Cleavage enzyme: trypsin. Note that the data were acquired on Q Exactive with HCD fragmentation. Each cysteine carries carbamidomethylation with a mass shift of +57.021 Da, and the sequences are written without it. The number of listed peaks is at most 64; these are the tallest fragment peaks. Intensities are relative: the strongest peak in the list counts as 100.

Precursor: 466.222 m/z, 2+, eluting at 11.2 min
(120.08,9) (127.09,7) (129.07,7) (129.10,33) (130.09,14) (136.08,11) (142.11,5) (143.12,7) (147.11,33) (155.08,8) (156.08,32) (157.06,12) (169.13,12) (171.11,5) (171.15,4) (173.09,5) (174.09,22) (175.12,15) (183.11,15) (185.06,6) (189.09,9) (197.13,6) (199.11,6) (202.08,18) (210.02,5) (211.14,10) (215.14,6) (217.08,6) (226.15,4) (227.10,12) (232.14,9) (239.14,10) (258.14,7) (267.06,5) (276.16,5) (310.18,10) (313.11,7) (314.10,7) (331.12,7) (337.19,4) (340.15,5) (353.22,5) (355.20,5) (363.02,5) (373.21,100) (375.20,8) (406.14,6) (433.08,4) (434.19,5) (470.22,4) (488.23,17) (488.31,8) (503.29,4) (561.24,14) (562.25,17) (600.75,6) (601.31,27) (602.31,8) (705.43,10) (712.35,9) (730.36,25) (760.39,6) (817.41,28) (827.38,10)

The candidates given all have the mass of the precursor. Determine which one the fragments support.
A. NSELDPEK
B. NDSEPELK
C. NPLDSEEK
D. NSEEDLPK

Select A (NSELDPEK).

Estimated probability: 99%
Matched peaks:
y1-H2O	129.10
y1-NH3	130.09
y1	147.11
a2	174.09
b2-NH3	185.06
int SE-CO	189.09
int PE-CO	199.11
b2	202.08
int SE	217.08
int PE	227.10
y2-H2O	258.14
y2	276.16
b3-H2O	313.11
b3-NH3	314.10
b3	331.12
y3-H2O	355.20
y3	373.21
y4-H2O	470.22
y4	488.23
y5	601.31
y6-H2O	712.35
y6	730.36
y7	817.41